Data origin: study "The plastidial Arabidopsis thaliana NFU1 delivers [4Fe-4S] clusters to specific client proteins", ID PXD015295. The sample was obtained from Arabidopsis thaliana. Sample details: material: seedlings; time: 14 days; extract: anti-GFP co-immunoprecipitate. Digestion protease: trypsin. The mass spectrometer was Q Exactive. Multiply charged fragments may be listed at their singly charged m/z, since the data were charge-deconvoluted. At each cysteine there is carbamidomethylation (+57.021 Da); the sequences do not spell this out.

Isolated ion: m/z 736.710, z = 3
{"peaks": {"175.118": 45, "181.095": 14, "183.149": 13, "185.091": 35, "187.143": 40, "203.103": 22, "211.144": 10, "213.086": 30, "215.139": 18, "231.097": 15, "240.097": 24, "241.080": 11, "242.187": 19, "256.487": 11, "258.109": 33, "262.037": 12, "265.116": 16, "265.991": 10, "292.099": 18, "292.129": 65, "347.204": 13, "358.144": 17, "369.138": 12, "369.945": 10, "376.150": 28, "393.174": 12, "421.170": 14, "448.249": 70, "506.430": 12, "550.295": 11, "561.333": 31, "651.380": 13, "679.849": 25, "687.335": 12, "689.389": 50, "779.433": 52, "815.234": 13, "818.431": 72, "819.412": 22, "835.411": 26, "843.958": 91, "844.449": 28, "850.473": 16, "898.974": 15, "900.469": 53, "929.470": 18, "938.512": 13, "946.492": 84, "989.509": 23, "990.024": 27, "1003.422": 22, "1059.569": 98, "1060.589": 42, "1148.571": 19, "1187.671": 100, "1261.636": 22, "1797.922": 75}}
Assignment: ETYQEEQLKLQEQITTAR - 0.99
PTMs: none; Monoisotopic mass: 2207.1070 Da; Share of listed intensity explained: 70%; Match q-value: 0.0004; Observed mass: 2207.108 Da; Residues the ladder does not order: E1-T2, Y3-Q4, E6-L8, T16-A17
What each peak is: 175.118 -> y1, 347.204 -> y3, 448.249 -> y4, 561.333 -> y5, 689.389 -> y6, 818.431 -> y7, 946.492 -> y8, 1059.569 -> y9, 1187.671 -> y10, 779.433 -> y13++, 843.958 -> y14++, 989.509 -> y16++, 231.097 -> b2, 929.470 -> y8-NH3, 1797.922 -> y15-NH3, 898.974 -> y15-H2O++, 213.086 -> b2-H2O, 376.150 -> b3-H2O, 1003.422 -> b8-H2O, 687.335 -> b11-NH3++, 203.103 -> a2, 187.143 -> internal-IT-CO, 215.139 -> internal-IT, 240.097 -> internal-QE-H2O, 242.187 -> internal-LK, 258.109 -> internal-QE, 265.116 -> internal-TY, 292.129 -> internal-YQ, 393.174 -> internal-TYQ, 421.170 -> internal-YQE